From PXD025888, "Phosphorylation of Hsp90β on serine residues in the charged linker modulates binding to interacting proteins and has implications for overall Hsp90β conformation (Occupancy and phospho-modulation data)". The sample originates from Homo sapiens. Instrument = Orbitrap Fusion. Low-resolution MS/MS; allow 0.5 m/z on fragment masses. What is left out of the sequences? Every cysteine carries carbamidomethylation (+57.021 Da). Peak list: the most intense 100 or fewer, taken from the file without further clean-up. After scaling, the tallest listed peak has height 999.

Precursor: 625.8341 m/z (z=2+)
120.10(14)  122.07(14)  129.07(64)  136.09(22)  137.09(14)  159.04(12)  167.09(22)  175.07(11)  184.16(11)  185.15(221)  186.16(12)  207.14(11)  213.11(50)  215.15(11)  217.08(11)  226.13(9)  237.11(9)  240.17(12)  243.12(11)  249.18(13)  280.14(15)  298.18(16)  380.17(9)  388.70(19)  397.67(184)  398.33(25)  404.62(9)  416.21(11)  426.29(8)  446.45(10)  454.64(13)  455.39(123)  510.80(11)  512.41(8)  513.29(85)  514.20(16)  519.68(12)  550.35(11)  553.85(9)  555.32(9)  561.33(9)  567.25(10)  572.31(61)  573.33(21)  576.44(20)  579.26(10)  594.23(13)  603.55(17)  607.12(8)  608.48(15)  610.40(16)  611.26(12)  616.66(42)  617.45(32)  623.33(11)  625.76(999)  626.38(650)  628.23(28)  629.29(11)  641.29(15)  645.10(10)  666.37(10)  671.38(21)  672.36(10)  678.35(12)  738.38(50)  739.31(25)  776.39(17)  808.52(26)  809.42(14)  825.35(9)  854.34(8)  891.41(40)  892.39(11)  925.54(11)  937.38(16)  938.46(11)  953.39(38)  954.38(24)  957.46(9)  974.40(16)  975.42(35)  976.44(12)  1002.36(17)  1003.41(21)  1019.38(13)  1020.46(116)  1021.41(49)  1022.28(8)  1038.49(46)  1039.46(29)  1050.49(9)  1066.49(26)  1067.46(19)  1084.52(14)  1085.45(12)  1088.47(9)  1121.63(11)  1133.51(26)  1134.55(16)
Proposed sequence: VIEDR(+10.01)DSQLR(+10.01) (confidence 99%)
PTMs: a heavy SILAC label on R5 and a heavy SILAC label on R10
Elemental formula: C38[13C]12H87N9[15N]8O19
Error: +0.6 ppm
Matched intensity: 30%
Protein: Nuclear pore complex protein Nup93 (NUP93, Q8N1F7)
Precursor neutral mass: 1249.654 Da
Stretches of unproven order: none
Peaks accounted for:
mz,ion
167.09,y1-18
185.15,a2 or y1
213.11,b2
280.14,y2-18
298.18,y2
388.70,y6-18^2+
397.67,y6^2+
426.29,y3
455.39,y7^2+
513.29,y4
514.20,y4 13C
576.44,y9^2+
616.66,prec-18^2+
623.33,b5
628.23,y5
629.29,y5 13C
738.38,b6
739.31,b6 13C
776.39,y6-18
825.35,b7
891.41,y7-18
953.39,b8
954.38,b8 13C
1038.49,y8
1039.46,y8 13C
1066.49,b9
1067.46,b9 13C
1133.51,y9-18